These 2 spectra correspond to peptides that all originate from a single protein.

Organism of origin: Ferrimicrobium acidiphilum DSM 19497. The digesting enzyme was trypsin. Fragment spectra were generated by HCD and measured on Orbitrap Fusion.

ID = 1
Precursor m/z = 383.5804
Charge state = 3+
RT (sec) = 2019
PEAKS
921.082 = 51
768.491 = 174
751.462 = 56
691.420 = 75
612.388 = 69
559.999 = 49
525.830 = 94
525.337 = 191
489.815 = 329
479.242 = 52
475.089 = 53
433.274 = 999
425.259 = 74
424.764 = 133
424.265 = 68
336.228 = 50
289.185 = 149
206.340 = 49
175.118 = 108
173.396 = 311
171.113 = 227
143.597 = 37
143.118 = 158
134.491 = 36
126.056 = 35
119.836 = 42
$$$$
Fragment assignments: 175.118 is y1; 768.491 is y7; 433.274 is y8++; 289.185 is y8+++; 489.815 is y9++; 525.337 is y10++; 171.113 is b2; 751.462 is y7-NH3; 424.764 is y8-NH3++; 143.118 is a2
Interpretation: VALPPGLGLRR 99%

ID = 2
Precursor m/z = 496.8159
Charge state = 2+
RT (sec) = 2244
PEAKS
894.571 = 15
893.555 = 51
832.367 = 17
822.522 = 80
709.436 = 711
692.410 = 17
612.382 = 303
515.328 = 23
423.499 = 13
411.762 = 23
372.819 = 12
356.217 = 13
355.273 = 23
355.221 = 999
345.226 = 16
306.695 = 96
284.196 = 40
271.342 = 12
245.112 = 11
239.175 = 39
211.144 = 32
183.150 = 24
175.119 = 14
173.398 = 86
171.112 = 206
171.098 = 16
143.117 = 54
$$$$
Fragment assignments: 175.119 is y1; 345.226 is y3; 515.328 is y5; 612.382 is y6; 306.695 is y6++; 709.436 is y7; 355.221 is y7++; 822.522 is y8; 411.762 is y8++; 893.555 is y9; 171.112 is b2; 284.196 is b3; 692.410 is y7-NH3; 143.117 is a2; 183.150 is internal-LP-CO; 211.144 is internal-LP
Interpretation: VALPPGLGLR 99%

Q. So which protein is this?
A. Ycf48-like protein (hcf1361, A0A0D8FWB3).

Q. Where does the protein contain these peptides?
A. VALPPGLGLR (160-169), VALPPGLGLRR (160-170).

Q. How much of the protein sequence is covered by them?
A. The peptides include 11 of the 456 residues of the protein (2%).